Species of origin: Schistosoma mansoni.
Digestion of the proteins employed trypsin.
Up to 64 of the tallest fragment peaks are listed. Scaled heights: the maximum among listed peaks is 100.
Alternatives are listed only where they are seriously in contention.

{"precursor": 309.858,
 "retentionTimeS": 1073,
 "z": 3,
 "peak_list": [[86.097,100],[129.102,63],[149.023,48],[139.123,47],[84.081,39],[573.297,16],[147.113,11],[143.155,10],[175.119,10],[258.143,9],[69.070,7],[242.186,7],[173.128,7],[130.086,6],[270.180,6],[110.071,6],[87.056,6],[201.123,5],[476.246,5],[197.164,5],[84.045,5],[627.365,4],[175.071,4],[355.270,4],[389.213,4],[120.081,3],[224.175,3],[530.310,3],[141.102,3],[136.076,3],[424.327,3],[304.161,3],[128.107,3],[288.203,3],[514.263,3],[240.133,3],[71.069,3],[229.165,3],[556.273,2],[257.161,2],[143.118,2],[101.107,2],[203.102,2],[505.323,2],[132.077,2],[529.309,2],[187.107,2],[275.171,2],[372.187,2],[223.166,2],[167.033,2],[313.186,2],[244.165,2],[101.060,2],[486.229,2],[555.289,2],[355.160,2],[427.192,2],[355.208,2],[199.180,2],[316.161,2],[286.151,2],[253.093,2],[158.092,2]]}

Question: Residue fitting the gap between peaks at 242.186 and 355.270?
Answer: The gap amounts to 113.084; the matching residue is leucine or isoleucine (L/I) at residue mass 113.084.

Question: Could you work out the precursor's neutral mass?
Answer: In daltons, 926.552, from (m/z − 1.00728) × 3.

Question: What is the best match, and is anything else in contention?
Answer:
- IKLPSNQK: confident

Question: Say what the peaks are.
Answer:
y1: 147.113
y2: 275.171
y3: 389.213
y4: 476.246
y5: 573.297
b2: 242.186
b3: 355.270
b5++: 270.180
y1-H2O: 129.102
y1-NH3: 130.086
y2-H2O: 257.161
y2-NH3: 258.143
y3-NH3: 372.187
y5-H2O: 555.289
y5-NH3: 556.273
b2-H2O: 224.175
int. PSNQ: 427.192
Q-NH3 immonium: 84.045
K-NH3 immonium: 84.081
L/I immonium: 86.097
N immonium: 87.056
K immonium: 101.107